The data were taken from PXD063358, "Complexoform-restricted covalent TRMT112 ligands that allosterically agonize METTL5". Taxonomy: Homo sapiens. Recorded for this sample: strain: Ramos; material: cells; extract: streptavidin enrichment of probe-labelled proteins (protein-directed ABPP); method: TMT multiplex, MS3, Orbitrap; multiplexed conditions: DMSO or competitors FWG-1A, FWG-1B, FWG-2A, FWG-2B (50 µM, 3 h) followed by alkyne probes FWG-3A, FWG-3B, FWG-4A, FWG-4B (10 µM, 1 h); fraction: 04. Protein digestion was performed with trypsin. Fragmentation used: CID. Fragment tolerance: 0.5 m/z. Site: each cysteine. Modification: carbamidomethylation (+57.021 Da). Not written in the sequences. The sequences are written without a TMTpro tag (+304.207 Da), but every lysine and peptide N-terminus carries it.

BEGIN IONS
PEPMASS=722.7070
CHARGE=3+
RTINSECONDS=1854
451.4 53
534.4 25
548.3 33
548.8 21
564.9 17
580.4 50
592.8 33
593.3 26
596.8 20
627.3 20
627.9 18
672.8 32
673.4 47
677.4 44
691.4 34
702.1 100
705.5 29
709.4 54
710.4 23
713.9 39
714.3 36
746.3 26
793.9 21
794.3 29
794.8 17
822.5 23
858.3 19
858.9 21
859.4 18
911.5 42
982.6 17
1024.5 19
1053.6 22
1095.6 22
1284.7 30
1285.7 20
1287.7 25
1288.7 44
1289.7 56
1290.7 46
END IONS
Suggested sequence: HQDQNSVACIEEK
Certainty: very strong, 99%
Other possibilities: none found
Mods: only the fixed ones
Chemical formula: C78[13C]14H150N22[15N]4O31S
Calculated mass: 2165.1032 Da
Explained intensity: 33%
Cleavages seen: 7 of 12
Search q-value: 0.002
Species: Homo sapiens
Residues the ladder does not order: H1-Q4, N5-V7
Assigned peaks: y1+ 451.4 | y2+ 580.4 | b8++ 592.8 | b9++ 672.8 | y9++ 677.4 | y3+ 709.4 | y3+ isotope 710.4 | b11++ 794.3 | y4+ 822.5 | b12++ 858.9 | y5+ 982.6 | y6+ 1053.6 | b7-H2O+ 1095.6